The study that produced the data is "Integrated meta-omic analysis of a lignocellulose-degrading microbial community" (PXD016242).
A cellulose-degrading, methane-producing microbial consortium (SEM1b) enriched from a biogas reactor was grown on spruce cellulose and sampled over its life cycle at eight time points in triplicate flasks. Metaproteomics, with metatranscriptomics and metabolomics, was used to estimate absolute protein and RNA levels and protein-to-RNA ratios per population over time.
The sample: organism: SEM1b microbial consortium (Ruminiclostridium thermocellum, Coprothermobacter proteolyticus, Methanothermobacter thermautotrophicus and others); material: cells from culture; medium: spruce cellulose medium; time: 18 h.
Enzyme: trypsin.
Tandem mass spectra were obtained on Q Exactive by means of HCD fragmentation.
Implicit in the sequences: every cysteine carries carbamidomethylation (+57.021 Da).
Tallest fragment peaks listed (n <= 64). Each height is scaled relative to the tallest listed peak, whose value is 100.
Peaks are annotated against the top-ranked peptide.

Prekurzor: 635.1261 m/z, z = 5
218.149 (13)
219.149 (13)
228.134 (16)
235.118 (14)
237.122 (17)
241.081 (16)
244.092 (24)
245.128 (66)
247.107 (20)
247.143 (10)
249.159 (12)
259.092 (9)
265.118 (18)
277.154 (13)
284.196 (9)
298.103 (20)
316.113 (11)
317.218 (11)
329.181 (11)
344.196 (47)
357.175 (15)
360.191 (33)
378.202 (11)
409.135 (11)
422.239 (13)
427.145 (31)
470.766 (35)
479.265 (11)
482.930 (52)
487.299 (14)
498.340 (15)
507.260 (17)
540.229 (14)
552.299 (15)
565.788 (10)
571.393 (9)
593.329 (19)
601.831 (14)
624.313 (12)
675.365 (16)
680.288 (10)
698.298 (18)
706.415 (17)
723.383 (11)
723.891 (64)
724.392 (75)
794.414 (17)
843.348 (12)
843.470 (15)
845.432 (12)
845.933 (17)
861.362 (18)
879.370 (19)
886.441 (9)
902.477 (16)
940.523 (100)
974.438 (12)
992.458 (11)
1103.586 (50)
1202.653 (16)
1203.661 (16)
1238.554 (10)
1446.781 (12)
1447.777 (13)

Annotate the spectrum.
y2 at 218.15, y3 at 317.22, y5 at 593.33, y6 at 706.42, y7 at 843.47, y7^2 at 422.24, y8 at 940.52, y8^2 at 470.77, y9 at 1103.59, y9^2 at 552.30, y10 at 1202.65, y10^2 at 601.83, y11^2 at 675.37, y12 at 1446.78, y12^2 at 723.89, y12^3 at 482.93, y15^2 at 845.43, b3 at 316.11, b8 at 879.37, b9 at 992.46, b3-18 at 298.10, b4-18 at 427.15, b5-18 at 540.23, b7-18 at 698.30, b8-18 at 861.36, b9-18 at 974.44, b11-18 at 1238.55, internal FV-28 at 219.15, internal LGG at 228.13, internal PH at 235.12, internal TY-28 at 237.12, internal EE-18 at 241.08, internal GGE at 244.09, internal PF at 245.13, internal TY-18 at 247.11, internal FV at 247.14, internal YL-28 at 249.16, internal EE at 259.09, internal TY at 265.12, internal YL at 277.15, internal ILG at 284.20, internal PFV at 344.20, internal LGGE at 357.18, internal VYP at 360.19, internal TYL at 378.20, internal PFVY at 507.26, internal PHLFE at 624.31, internal PHLFEV at 723.38, y12^2 isotope at 724.39, y15^2 isotope at 845.93, y10 isotope at 1203.66, y12 isotope at 1447.78

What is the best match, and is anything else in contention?
* EGEELGTYLYTILGGEPFVYPHLFEVAK | confident

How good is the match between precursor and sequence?
We calculate m/z 635.1243, so the error is +2.8 ppm.

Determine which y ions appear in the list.
y2, y3, y5, y6, y7, y8, y9, y10, y11, y12 and y15.